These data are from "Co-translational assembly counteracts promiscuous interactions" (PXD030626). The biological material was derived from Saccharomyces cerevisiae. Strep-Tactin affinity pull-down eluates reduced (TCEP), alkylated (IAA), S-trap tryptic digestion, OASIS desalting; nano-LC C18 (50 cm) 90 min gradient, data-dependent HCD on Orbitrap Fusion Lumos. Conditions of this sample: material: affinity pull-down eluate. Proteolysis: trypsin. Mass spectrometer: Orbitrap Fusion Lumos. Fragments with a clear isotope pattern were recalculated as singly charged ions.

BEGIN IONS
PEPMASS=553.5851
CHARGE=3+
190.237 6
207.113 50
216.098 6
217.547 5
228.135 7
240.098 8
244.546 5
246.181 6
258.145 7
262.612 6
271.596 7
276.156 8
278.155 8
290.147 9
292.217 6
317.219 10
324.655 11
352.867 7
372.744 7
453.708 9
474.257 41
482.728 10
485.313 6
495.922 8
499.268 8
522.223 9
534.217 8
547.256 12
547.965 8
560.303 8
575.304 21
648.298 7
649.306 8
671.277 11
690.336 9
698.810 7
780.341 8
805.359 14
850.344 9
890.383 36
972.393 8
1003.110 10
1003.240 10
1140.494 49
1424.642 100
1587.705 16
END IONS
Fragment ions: 317.219 y3 +GIK; 690.336 y6 +EED; 453.708 y8++ +SE; 228.135 b2 +NL; 648.298 b6-H2O
Best hit: NLSYTSSSEEEDGIK
Confidence: high
Modifications: none; Molecular formula: C68H107N17O31; Precursor error: +1.0 ppm; Intensity explained: 7%; Bonds covered: 4 of 14; Organism: Saccharomyces cerevisiae; Stretches of unproven order: N1-L2, S3-S7, S8-E9, E10-D12, G13-K15